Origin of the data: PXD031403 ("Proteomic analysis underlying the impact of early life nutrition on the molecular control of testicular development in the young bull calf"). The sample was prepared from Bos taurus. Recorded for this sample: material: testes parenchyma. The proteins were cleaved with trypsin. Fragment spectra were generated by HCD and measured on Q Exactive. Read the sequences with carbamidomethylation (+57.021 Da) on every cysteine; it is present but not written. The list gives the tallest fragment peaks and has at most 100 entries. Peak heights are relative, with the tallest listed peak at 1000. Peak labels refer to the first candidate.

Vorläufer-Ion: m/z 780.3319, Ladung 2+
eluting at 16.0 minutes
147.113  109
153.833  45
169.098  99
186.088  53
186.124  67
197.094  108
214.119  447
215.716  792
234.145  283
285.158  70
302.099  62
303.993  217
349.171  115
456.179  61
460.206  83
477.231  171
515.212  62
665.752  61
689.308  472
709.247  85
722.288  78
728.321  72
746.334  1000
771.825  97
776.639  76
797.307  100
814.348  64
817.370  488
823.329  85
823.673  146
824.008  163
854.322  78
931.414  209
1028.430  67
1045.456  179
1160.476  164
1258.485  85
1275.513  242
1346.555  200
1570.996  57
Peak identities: 147.113 y1 | 234.145 y2 | 349.171 y3 | 477.231 y4 | 689.308 y6 | 746.334 y7 | 817.370 y8 | 931.414 y9 | 1045.456 y10 | 1160.476 y11 | 1275.513 y12 | 1346.555 y13 | 214.119 b2 | 285.158 b3 | 515.212 b5 | 460.206 y4-NH3 | 728.321 y7-H2O | 1028.430 y10-NH3 | 1258.485 y12-NH3 | 722.288 y14-NH3^2+ | 197.094 b2-NH3 | 797.307 b8-NH3 | 854.322 b9-NH3 | 186.124 a2 | 771.825 precursor-NH3^2+ | 186.088 int. NA | 302.099 int. ADN(+0.98)
Top candidate: VNADN(+0.98)NNAGPDQDSK
Probability correct: 99%
Other candidates: none in contention
Elemental formula: C60H94N20O29 | Share of listed intensity explained: 73% | Cleavages seen: 12 of 14 | Observed mass: 1558.649 Da | Order not fixed by the main ion series: V1-N2, P10-D11